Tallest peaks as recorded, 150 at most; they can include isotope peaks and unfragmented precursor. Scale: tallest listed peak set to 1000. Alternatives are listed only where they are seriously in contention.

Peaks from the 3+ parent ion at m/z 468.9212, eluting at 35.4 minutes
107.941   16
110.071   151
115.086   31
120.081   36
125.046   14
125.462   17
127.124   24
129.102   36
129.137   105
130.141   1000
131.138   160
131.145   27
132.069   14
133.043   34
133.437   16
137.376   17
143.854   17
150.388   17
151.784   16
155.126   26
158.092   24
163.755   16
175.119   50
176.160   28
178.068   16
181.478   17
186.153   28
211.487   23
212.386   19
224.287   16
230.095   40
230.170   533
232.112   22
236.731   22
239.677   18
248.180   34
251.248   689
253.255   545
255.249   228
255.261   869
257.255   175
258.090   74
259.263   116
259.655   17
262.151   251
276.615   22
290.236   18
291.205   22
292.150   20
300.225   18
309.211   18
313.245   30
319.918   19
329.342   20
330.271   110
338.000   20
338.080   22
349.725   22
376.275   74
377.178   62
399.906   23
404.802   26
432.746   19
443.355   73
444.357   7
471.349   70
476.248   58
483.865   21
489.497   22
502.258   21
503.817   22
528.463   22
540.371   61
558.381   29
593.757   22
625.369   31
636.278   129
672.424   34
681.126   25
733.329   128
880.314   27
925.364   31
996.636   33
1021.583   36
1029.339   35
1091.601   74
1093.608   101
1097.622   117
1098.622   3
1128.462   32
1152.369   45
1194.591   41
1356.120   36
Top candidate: K[TMT6plex]LSNPC[Carbamidomethyl]VDSR
Estimated probability: 99%
Also possible: none
Modified residues: a TMT 6/10/11-plex tag on K1 and carbamidomethylation on C6 | Calculated monoisotopic mass: 1403.7394 Da | Explained intensity: 39% | Backbone bonds with an ion: 8 of 9 | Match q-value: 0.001 | Protein: SH3 domain-containing protein (MGAL_10B074270, A0A8B6F175) | Residues: 192-201 | Neutral mass: 1403.742 Da | Residues whose order the peaks leave open: K1-L2
Marked peaks: tag reporter 130.141; intact tag 230.170; y(2) 262.151; tag reporter 131.138; y(5) 636.278; y(6) 733.329; a(1) 330.271; tag reporter 129.137; a(2) 443.355; b(2) 471.349; y(3) 377.178; b(3)-H2O 540.371; y(4) 476.248; y(1) 175.119; b(4) 672.424; imm C(cam) 133.043; b(3) 558.381; tag reporter 131.145; y(1)-NH3 158.092; tag reporter 127.124; a(2) M+1 444.357

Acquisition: Organism of origin: Mytilus galloprovincialis. Sample conditions: run type: fraction series; material: hemocytes; tmt mix: 5 control and 5 Vibrio splendidus infected pools; fraction: high pH fraction 4. Proteins were proteolysed with trypsin. For these measurements the instrument was LTQ Orbitrap Elite.